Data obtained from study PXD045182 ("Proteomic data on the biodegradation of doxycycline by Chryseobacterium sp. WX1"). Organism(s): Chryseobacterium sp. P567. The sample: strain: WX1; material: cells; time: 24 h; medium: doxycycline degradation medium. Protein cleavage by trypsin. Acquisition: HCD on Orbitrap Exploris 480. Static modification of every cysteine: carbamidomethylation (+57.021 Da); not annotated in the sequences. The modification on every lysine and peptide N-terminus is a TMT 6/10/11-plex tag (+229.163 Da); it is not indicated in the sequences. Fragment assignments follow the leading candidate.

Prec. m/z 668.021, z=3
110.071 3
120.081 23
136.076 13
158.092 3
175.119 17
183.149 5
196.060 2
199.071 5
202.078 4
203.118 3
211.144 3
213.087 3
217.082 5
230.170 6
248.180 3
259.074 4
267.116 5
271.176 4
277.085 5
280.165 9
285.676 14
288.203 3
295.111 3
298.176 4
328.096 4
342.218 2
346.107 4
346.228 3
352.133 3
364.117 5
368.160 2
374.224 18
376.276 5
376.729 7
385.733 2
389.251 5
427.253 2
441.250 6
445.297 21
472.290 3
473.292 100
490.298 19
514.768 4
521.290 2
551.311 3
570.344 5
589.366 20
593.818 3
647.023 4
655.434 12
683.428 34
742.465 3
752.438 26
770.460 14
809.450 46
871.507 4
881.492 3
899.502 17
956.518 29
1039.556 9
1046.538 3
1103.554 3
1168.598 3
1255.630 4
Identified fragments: 175.119 y1; 288.203 y2; 389.251 y3; 490.298 y4; 589.366 y5; 809.450 y7; 956.518 y8; 1103.554 y9; 374.224 b2; 473.292 b3; 570.344 b4; 683.428 b5; 770.460 b6; 899.502 b7; 1046.538 b8; 158.092 y1-17; 271.176 y2-17; 472.290 y4-18; 1039.556 y9-64; 1168.598 y10-64; 1255.630 y11-64; 881.492 b7-18; 346.228 a2; 445.297 a3; 655.434 a5; 742.465 a6; 871.507 a7; 183.149 PL-28 internal; 199.071 SE-18 internal; 211.144 PL internal; 217.082 SE internal; 259.074 EM[Oxidation]-18 internal; 267.116 M[Oxidation]F-28 internal; 277.085 EM[Oxidation] internal; 280.165 PLS-18 internal; 295.111 M[Oxidation]F internal; 298.176 PLS internal; 346.107 SEM[Oxidation]-18 internal; 352.133 M[Oxidation]FG internal; 364.117 SEM[Oxidation] internal; 368.160 FGY internal; 120.081 immonium F; 136.076 immonium Y; 230.170 whole tag
ID: GSVPLSEM[Oxidation]FGYVTTLR [99%]
PTMs: oxidation on M8; Chemical formula: C87[13C]4H145N20[15N]O27S; Calculated mass: 2001.0444 Da; Matched intensity: 83%; Bonds covered: 13 of 15; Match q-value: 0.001; Precursor neutral mass: 2001.041 Da; Residues whose order the peaks leave open: G1-S2, G10-Y11